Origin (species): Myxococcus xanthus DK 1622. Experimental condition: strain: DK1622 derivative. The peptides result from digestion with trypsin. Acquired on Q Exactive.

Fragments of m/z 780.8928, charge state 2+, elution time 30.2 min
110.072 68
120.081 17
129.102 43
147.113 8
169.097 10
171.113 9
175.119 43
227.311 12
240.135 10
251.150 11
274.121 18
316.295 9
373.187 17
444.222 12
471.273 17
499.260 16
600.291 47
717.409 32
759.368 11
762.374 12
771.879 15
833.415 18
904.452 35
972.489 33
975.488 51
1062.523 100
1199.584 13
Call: FTLHSAAANSEVGTR (confident)
PTMs: none | Chemical formula: C66H105N21O23 | Matched intensity: 69% | Protein match: DNA mismatch repair protein MutL (mutL, Q1D568) | Order not shown by the fragments: F1-L3, N9-T14
Fragment ions:
mz,ion
110.072,imm(H)
120.081,imm(F)
175.119,y1
251.150,internal LH
444.222,y9-NH3^2+
471.273,a4
499.260,b4
600.291,y12^2+
762.374,y7
771.879,precursor-H2O^2+
833.415,y8
904.452,y9
975.488,y10
1062.523,y11
1199.584,y12